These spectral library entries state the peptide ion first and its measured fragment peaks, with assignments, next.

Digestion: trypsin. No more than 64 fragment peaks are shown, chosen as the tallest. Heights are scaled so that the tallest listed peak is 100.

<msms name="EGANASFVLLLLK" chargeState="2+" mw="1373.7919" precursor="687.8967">
<x>84.050 84.091 86.101 120.084 183.147 186.090 187.070 199.179 201.123 211.146 212.104 213.100 215.140 235.111 244.166 258.115 260.200 278.116 298.168 309.124 340.182 351.202 354.139 355.130 360.229 372.197 373.282 425.167 425.183 426.159 426.242 449.174 473.305 486.363 513.196 522.261 523.290 540.292 560.357 585.333 599.434 599.456 639.365 654.334 656.332 658.345 673.412 681.363 698.510 769.433 787.402 845.550 845.580 846.576 857.442 897.484 899.466 901.515 932.578 932.606 932.628 1003.660 1117.703 1260.690</x>
<int>27 25 68 38 38 29 24 27 28 100 41 24 31 37 33 40 52 25 26 72 28 31 56 27 28 25 56 46 41 46 37 25 26 56 25 32 34 34 34 34 50 50 27 44 49 26 37 31 88 29 30 26 43 45 27 56 26 27 83 87 71 67 56 25</int>
<ann>"" "" "" "" "" "" "b2" "" "" "" "" "" "" "" "" "" "y2" "" "" "" "" "" "b4-H2O" "b4-NH3" "int. FVL" "" "y3" "" "b5-H2O" "b5-NH3" "" "" "" "y4" "b6-NH3" "" "" "" "" "" "" "y5" "" "" "" "" "" "" "y6" "" "" "" "y7" "y7 isotope" "" "" "" "" "" "" "y8" "y9" "y10" ""</ann>
</msms>
Confidence in the match: 0.99